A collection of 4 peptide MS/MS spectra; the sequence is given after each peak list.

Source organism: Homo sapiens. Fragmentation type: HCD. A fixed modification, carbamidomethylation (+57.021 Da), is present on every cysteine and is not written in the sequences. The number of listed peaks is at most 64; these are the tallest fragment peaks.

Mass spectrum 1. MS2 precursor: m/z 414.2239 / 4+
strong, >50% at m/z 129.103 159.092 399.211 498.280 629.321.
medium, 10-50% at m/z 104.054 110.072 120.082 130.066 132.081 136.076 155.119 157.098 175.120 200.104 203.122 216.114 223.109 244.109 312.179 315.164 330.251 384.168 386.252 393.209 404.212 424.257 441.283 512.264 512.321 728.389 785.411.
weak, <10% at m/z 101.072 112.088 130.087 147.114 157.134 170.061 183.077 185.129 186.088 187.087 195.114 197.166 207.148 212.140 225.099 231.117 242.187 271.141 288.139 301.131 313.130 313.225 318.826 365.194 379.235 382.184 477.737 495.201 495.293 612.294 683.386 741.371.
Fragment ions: 175.12 y1 +R, 312.18 y2 +H, 399.21 y3 +S, 498.28 y4 +V, 629.32 y5 +M, 315.16 y5 2+, 728.39 y6 +V, 785.41 y7 +G, 393.21 y7 2+, 242.19 b2 +KL, 313.23 b3 +A, 441.28 b4 +Q, 512.32 b5 +A, 683.39 b7 +NG, 382.18 y3-NH3, 612.29 y5-NH3, 477.74 y8-NH3 2+, 424.26 b4-NH3, 212.14 b4-H2O 2+, 495.29 b5-NH3, 129.10 internal GV-CO, 157.10 internal GV, 157.13 internal LA-CO, 185.13 internal LA, 186.09 internal AN, 200.10 internal AQ, 203.12 internal VM-CO, 216.11 internal GW-CO, 225.10 internal SH, 231.12 internal VM, 244.11 internal GW, 271.14 internal AQA, 288.14 internal GVM, 301.13 internal GWG, 101.07 immonium Q, 104.05 immonium M, 110.07 immonium H, 112.09 immonium R-NH3, 159.09 immonium W
Proposed peptide: KLAQANGWGVMVSHR
Chance of being right: 99%
Theoretical neutral mass: 1652.8569 Da
Cleavages seen: 12 of 14
Organism: Homo sapiens
Residues the ladder does not order: K1-L2, N6-G7

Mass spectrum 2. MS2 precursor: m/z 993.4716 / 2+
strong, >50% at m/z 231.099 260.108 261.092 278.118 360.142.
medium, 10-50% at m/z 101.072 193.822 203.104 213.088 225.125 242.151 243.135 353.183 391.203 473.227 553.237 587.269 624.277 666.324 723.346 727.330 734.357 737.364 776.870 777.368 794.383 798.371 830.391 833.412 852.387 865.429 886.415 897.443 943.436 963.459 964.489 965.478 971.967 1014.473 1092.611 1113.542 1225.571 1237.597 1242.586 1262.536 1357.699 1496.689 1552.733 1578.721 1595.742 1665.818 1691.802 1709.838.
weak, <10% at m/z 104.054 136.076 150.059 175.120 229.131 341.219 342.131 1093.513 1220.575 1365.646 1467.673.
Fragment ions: 150.06 y1 +M, 278.12 y2 +Q, 391.20 y3 +L, 886.42 y7, 943.44 y8 +G, 1014.47 y9 +A, 1113.54 y10 +V, 1242.59 y11 +E, 231.10 b2 +TE, 360.14 b3 +E, 473.23 b4 +L, 587.27 b5 +N, 1237.60 b11, 1467.67 b13 +TE, 1595.74 b14 +Q, 798.37 b14 2+, 260.11 y2-H2O, 261.09 y2-NH3, 1496.69 y13-NH3, 213.09 b2-H2O, 342.13 b3-H2O, 727.33 b6-NH3, 1578.72 b14-NH3, 1691.80 b15-NH3, 203.10 a2, 225.13 internal EL-H2O, 242.15 internal QL, 243.14 internal EL, 101.07 immonium Q, 104.05 immonium M
Proposed peptide: TEELNR[Deamidated]EVAGHTEQLQM
Chance of being right: 99%
Theoretical neutral mass: 1984.9160 Da
Cleavages seen: 14 of 16
Organism: Homo sapiens
Residues the ladder does not order: T1-E2, T12-E13

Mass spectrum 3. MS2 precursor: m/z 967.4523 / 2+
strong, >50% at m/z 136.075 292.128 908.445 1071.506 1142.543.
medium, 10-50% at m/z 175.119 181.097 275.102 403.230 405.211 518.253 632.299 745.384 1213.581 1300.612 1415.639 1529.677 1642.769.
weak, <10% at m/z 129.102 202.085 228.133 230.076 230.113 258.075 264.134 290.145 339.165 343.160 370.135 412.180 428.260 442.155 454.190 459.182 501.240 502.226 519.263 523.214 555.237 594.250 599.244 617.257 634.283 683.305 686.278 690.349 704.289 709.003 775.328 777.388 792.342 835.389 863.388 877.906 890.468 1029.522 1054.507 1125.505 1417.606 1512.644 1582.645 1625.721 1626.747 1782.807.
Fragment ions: 175.12 y1 +R, 290.15 y2 +D, 403.23 y3 +L, 518.25 y4 +D, 632.30 y5 +N, 745.38 y6 +L, 908.45 y7 +Y, 1071.51 y8 +Y, 1142.54 y9 +A, 1213.58 y10 +A, 1300.61 y11 +S, 1415.64 y12 +D, 1529.68 y13 +N, 1642.77 y14 +L, 292.13 b2 +YQ, 405.21 b3 +L, 634.28 b5 +ND, 792.34 b7 +SA, 863.39 b8 +A, 1512.64 y13-NH3, 275.10 b2-NH3, 501.24 b4-H2O, 502.23 b4-NH3, 617.26 b5-NH3, 704.29 b6-NH3, 775.33 b7-NH3, 1626.75 b14-H2O, 264.13 a2, 835.39 a8, 228.13 internal LN, 230.08 internal ND, 230.11 internal SAA, 343.16 internal LND, 136.08 immonium Y
Proposed peptide: YQLNDSAAYYLNDLDR
Chance of being right: 99%
Theoretical neutral mass: 1932.8854 Da
Cleavages seen: 14 of 15
Residues the ladder does not order: Y1-Q2

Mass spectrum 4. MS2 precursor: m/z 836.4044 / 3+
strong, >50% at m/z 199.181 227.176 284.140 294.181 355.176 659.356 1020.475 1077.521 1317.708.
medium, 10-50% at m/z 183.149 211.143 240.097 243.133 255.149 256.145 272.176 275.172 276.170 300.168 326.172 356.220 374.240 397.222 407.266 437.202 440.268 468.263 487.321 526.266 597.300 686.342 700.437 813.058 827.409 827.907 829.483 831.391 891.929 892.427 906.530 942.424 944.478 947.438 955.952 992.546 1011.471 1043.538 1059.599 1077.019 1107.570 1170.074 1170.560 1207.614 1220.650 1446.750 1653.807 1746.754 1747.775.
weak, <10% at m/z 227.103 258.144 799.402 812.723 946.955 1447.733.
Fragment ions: 294.18 y2 +FK, 407.27 y3 +I, 906.53 y7, 1207.61 y9 +WD, 1653.81 y13, 827.41 y13 2+, 891.93 y14 2+ +E, 955.95 y15 2+ +Q, 1020.48 y16 2+ +E, 1077.02 y17 2+ +I, 1170.07 y18 2+ +W, 812.72 y19 3+ +P, 355.18 b3 +APW, 468.26 b4 +I, 597.30 b5 +E, 276.17 y2-H2O, 946.96 y15-H2O 2+, 947.44 y15-NH3 2+, 1011.47 y16-H2O 2+, 440.27 a4, 397.22 internal PWI, 526.27 internal PWIE, 813.06 y19 3+ M+1, 827.91 y13 2+ M+1, 892.43 y14 2+ M+1, 1077.52 y17 2+ M+1
Proposed peptide: APWIEQEGPEYWDRNTQIFK
Chance of being right: 99%
Theoretical neutral mass: 2506.1917 Da
Cleavages seen: 11 of 19
Residues the ladder does not order: G8-Y11, W12-D13, R14-Q17, F19-K20